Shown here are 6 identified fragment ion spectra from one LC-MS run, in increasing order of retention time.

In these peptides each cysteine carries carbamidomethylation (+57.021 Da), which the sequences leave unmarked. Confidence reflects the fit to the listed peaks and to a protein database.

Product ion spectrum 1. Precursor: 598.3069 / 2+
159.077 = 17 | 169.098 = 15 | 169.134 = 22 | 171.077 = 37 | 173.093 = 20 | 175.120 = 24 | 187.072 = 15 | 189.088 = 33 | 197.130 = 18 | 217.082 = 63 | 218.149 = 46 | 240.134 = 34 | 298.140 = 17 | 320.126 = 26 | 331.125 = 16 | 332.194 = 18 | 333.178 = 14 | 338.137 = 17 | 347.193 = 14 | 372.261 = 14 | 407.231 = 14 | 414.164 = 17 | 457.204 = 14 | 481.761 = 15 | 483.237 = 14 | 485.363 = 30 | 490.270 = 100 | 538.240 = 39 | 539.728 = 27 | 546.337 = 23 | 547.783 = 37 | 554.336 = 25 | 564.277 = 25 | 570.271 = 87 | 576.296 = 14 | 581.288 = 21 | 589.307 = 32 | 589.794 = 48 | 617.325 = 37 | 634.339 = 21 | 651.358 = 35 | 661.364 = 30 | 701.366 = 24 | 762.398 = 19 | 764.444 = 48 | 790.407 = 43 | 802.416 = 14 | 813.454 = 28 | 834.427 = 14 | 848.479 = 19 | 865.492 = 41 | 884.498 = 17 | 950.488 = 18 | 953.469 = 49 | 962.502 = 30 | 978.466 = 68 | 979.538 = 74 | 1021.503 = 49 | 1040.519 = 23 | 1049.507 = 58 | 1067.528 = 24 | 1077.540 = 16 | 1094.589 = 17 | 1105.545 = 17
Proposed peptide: TDNTIRYNAK 99%
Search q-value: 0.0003; Residues the ladder does not order: none
Assignments: a2 = 189.088, b2 = 217.082, y2 = 218.149, b3 = 331.125, y3 = 332.194, b4-18 = 414.164, y8-17^2 = 481.761, y8^2 = 490.270, y9^2 = 547.783, p-18^2 = 589.307, p-17^2 = 589.794, y5-17 = 634.339, y5 = 651.358, b6 = 701.366, y6 = 764.444, y7 = 865.492, y8-17 = 962.502, b8 = 978.466, y8 = 979.538, a9 = 1021.503, b9 = 1049.507, y9-17 = 1077.540

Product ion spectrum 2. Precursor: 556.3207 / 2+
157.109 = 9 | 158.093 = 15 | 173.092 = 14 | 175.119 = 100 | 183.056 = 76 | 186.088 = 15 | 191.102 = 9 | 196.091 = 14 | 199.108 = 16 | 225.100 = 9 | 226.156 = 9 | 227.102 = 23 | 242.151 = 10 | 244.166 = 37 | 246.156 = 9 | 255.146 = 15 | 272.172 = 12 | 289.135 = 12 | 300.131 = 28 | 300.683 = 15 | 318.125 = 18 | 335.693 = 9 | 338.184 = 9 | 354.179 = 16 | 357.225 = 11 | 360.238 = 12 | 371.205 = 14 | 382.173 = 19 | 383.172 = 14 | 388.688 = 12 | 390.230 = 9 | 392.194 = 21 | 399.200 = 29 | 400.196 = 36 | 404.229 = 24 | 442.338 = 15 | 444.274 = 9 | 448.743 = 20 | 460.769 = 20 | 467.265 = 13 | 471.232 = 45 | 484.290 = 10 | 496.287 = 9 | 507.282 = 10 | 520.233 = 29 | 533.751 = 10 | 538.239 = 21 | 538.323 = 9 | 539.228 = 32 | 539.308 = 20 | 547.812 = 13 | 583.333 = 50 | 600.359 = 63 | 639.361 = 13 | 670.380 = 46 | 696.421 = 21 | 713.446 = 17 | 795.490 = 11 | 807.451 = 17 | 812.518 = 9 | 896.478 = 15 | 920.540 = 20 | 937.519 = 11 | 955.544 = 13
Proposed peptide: GGGQVIPTARR 90%
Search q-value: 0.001; Residues the ladder does not order: G1-Q4, P7-R10
Assignments: y1-18 = 157.109, y1-17 = 158.093, y1 = 175.119, b4 = 300.131, y5^2 = 300.683, y6^2 = 357.225, a5 = 371.205, b5-17 = 382.173, b5 = 399.200, p-17^2 = 547.812, y5-17 = 583.333, y5 = 600.359, y6-17 = 696.421, y6 = 713.446, y7-17 = 795.490, y7 = 812.518, b10 = 937.519

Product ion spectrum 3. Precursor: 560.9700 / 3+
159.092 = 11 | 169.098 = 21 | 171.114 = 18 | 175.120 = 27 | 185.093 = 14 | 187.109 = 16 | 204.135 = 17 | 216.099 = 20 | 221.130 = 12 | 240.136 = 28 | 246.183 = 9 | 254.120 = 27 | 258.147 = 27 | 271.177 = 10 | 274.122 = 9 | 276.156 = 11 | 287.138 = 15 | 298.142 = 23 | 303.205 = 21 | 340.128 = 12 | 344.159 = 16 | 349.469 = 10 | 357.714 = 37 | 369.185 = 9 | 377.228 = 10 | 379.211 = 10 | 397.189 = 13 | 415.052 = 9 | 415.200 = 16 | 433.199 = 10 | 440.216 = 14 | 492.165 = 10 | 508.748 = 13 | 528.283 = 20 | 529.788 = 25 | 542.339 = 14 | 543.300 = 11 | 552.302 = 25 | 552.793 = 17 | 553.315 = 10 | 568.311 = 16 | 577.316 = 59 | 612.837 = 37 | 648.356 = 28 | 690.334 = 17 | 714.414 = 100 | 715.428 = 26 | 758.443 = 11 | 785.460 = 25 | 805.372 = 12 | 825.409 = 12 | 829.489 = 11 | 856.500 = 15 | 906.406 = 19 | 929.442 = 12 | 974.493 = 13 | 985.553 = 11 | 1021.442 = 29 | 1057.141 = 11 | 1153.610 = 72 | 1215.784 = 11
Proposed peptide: IGSQAAPAEAAPAKEAAK 90%
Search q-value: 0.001; Residues the ladder does not order: I1-G2, P7-A8, P12-K18
Assignments: internal-AP = 169.098, b2 = 171.114, internal-SQ = 216.099, b3-18 = 240.136, b3 = 258.147, y3-18 = 271.177, internal-SQA = 287.138, internal-PAE = 298.142, internal-GSQA = 344.159, y7^2 = 357.714, b4-17 = 369.185, b5-17 = 440.216, b6 = 528.283, y12-18^2 = 568.311, y12^2 = 577.316, y13^2 = 612.837, y14^2 = 648.356, y7 = 714.414, y8 = 785.460, b9 = 825.409, y9 = 856.500, y10 = 985.553, y12 = 1153.610

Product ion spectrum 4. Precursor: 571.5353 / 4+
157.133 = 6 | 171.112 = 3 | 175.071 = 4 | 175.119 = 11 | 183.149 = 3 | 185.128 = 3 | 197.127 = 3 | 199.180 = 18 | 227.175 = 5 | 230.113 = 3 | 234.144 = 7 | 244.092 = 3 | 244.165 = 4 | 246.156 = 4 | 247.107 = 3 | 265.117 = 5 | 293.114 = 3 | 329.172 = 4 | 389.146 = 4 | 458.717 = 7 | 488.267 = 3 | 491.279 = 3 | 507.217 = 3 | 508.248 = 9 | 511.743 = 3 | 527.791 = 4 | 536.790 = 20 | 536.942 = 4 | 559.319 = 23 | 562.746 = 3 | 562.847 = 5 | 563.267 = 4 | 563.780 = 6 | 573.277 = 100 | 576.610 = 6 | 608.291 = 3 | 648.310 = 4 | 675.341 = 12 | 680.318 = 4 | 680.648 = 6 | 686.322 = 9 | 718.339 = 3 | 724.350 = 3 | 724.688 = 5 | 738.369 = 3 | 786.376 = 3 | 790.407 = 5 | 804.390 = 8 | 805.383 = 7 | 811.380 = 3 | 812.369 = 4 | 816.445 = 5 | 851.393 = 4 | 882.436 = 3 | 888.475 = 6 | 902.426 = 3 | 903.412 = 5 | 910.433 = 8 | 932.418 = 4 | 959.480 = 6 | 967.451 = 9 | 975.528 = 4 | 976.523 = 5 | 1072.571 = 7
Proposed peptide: IIDVDHDSTNTPSGSGKPVSTR 90%
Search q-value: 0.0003; Residues the ladder does not order: D3-D5, H6-D7, S8-T11, G14-K17, P18-T21
Assignments: y1 = 175.119, a2 = 199.180, b2 = 227.175, y10^2 = 488.267, y11-18^2 = 527.791, y11^2 = 536.790, y5 = 559.319, y17^3 = 576.610, b6-18 = 675.341, y20^3 = 686.322, y15^2 = 738.369, y9 = 888.475, b18-18^2 = 902.426, y10 = 975.528, y10 isotope = 976.523, y11 = 1072.571

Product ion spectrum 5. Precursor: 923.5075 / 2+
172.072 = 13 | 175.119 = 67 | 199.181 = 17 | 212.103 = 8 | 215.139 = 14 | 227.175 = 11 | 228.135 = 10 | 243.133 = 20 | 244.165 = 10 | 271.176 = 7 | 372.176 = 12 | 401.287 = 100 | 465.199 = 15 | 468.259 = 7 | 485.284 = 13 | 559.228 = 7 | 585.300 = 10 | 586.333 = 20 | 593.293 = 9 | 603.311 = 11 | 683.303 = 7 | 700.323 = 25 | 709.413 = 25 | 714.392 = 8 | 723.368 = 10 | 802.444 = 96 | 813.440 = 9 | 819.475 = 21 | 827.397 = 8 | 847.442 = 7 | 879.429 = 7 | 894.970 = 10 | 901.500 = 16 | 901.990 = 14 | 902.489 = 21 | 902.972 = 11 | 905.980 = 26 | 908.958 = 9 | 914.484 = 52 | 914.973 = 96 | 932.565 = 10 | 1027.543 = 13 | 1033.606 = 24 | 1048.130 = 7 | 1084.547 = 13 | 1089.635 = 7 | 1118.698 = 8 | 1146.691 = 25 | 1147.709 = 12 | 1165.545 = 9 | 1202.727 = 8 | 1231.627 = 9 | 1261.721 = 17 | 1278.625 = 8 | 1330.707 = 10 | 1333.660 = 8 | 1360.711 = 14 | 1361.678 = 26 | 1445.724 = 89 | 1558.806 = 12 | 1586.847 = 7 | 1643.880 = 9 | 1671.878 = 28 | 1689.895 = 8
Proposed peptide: LEGERDITLGFVDLLR 99%
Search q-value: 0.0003; Residues the ladder does not order: L1-E2, G3-E4
Assignments: y1 = 175.119, internal-LL-28 = 199.181, a2 = 215.139, internal-LL = 227.175, b2 = 243.133, y2-17 = 271.176, y3 = 401.287, b5 = 585.300, b6-17 = 683.303, b6 = 700.323, y12^2 = 709.413, b13^2 = 723.368, y14^2 = 802.444, y7 = 819.475, y8 = 932.565, b9 = 1027.543, y9 = 1033.606, b10 = 1084.547, y10 = 1146.691, b11 = 1231.627, y11 = 1261.721, b12 = 1330.707, b13 = 1445.724, b14 = 1558.806, y14-17 = 1586.847, b15 = 1671.878

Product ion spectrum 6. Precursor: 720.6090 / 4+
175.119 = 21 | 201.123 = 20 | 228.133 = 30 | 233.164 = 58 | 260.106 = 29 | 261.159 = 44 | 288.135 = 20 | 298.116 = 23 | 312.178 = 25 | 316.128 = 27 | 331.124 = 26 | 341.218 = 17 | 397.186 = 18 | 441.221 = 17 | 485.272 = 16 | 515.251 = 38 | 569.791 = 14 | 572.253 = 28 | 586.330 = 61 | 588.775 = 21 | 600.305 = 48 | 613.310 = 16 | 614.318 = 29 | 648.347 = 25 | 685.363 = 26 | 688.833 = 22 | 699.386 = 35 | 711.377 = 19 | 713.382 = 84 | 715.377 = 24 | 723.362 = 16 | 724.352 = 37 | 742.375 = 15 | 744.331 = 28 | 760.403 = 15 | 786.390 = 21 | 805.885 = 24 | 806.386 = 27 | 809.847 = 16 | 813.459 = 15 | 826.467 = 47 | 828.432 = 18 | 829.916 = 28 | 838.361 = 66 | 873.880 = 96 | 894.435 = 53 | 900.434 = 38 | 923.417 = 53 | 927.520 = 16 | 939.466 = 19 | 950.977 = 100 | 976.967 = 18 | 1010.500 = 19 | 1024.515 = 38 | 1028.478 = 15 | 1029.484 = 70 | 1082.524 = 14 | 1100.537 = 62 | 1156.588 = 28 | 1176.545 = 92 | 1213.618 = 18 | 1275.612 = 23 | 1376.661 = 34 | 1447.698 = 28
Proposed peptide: KIGEGDLLTGGDLYATVFENTLMEHR 99%
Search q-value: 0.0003; Residues the ladder does not order: K1-G5, G10-D12, T21-L22
Assignments: y1 = 175.119, internal-TV = 201.123, y2 = 312.178, internal-TGGD = 331.124, y3 = 441.221, b5 = 485.272, y8^2 = 515.251, b12-18^2 = 569.791, y4 = 572.253, y9^2 = 588.775, b6 = 600.305, y11^2 = 688.833, b7 = 713.382, y12^2 = 724.352, y6 = 786.390, y13^2 = 805.885, y13^2 isotope = 806.386, b8 = 826.467, y7 = 900.434, b9 = 927.520, y17^2 = 976.967, y8 = 1029.484, b12 = 1156.588, y9 = 1176.545, y10 = 1275.612, y11 = 1376.661, y12 = 1447.698

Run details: The sample was obtained from Nicotiana benthamiana. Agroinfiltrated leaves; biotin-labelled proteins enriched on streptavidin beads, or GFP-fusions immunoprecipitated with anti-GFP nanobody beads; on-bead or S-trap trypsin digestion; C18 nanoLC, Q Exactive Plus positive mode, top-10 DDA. Experimental condition: material: leaf; treatment: vehicle (DMSO). Digestion was done with trypsin. These are HCD spectra.